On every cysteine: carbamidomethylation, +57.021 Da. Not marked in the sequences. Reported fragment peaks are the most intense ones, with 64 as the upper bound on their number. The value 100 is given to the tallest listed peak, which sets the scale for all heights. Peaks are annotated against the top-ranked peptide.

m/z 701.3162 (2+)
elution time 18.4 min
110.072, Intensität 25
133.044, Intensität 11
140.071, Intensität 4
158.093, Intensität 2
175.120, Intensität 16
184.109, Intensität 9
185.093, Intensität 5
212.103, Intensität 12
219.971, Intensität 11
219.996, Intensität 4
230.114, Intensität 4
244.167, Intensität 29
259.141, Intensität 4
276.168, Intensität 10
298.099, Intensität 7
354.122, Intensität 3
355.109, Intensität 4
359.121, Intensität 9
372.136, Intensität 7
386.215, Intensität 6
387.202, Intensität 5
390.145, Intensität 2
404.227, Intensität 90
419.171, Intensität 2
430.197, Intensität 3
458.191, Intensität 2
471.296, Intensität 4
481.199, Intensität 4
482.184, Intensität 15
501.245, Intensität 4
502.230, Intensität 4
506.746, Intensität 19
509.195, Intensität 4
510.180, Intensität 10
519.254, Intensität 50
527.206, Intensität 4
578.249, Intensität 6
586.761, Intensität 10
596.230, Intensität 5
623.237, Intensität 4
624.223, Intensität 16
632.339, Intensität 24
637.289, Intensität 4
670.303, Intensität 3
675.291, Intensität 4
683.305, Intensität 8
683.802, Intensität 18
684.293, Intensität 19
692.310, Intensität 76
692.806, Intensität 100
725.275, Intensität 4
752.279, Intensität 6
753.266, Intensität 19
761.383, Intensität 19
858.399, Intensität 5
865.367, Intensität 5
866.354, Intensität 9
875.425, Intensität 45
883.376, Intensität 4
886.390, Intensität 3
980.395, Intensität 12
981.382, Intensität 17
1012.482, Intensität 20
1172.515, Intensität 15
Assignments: y1 +R at 175.120; y2 +T at 276.168; y3 +Q at 404.227; y4 +N[Deamidated] at 519.254; y5 +L at 632.339; y6 +E at 761.383; y7 +N at 875.425; y8 +H at 1012.482; y8 2+ at 506.746; y9 +C at 1172.515; y9 2+ at 586.761; y10 2+ +T at 637.289; b2 +QT at 230.114; b3 +C at 390.145; b4 +H at 527.206; b7 +NEL at 883.376; y1-NH3 at 158.093; y2-NH3 at 259.141; y3-H2O at 386.215; y3-NH3 at 387.202; y4-H2O at 501.245; y4-NH3 at 502.230; y7-NH3 at 858.399; y9-NH3 2+ at 578.249; b2-H2O at 212.103; b3-H2O at 372.136; b4-H2O at 509.195; b4-NH3 at 510.180; b5-H2O at 623.237; b5-NH3 at 624.223; b6-H2O at 752.279; b6-NH3 at 753.266; b7-H2O at 865.367; b7-NH3 at 866.354; b8-H2O at 980.395; b8-NH3 at 981.382; precursor-H2O 2+ at 692.310; precursor-NH3 2+ at 692.806; internal CH at 298.099; Imm-H at 110.072; Imm-C(cam) at 133.044
Call: QTCHNELN[Deamidated]QTR
Conf.: confident
Not ruled out: n/a
Chemical formula: C54H88N20O22S
Intensity explained: 81%
Cleavages seen: 10 of 10
Observed mass: 1400.618 Da

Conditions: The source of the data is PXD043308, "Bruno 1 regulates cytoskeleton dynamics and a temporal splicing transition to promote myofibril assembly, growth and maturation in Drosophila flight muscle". Source species: Drosophila melanogaster. Sample details: material: flight muscle. The enzyme used for digestion was trypsin. Instrument: Q Exactive HF; fragmentation: HCD.